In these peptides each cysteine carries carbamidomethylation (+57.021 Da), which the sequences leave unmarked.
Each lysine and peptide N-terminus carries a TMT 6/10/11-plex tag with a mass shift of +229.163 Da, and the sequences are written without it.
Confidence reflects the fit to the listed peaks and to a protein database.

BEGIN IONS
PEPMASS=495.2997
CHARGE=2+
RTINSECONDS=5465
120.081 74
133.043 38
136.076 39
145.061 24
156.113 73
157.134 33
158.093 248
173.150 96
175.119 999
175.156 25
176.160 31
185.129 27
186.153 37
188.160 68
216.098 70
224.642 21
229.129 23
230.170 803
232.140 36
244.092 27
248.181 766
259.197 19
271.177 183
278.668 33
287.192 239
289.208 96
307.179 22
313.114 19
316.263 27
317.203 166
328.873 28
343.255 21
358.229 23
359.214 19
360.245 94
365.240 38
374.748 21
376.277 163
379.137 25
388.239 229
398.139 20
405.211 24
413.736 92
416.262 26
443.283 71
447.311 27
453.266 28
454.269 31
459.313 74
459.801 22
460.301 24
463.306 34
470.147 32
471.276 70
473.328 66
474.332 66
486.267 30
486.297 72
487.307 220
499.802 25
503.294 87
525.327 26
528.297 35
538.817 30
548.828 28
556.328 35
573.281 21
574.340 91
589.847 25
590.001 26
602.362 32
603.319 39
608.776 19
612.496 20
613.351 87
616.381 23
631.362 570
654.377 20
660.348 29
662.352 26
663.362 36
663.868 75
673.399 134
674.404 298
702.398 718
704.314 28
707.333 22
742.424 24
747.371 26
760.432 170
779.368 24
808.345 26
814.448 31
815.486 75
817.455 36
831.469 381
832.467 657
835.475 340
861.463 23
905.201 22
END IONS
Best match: SAVSGAIR
Conf.: 99%
PTMs: only the fixed ones
Elemental formula: C39[13C]4H77N12[15N]O13
Share of listed intensity explained: 53%
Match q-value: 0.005
Observed mass: 988.585 Da
Order not shown by the fragments: none
Ion assignments:
* 145.06 = int SG
* 157.13 = int AI-CO
* 158.09 = y1-NH3
* 175.12 = y1
* 185.13 = int AI
* 216.10 = int SGA
* 230.17 = cleaved tag
* 271.18 = y2-NH3
* 289.21 = a1
* 317.20 = b1
* 360.25 = a2
* 388.24 = b2
* 416.26 = y4
* 459.31 = a3
* 486.27 = y5-NH3
* 486.30 = precursor-H2O++
* 487.31 = b3
* 503.29 = y5
* 556.33 = b4-H2O
* 574.34 = b4
* 602.36 = y6
* 613.35 = b5-H2O
* 631.36 = b5
* 673.40 = y7
* 674.40 = a6
* 702.40 = b6
* 815.49 = b7

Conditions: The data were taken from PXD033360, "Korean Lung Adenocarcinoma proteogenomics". The origin of the sample is Homo sapiens. Proteolysis was carried out with trypsin. Acquisition: HCD on Q Exactive.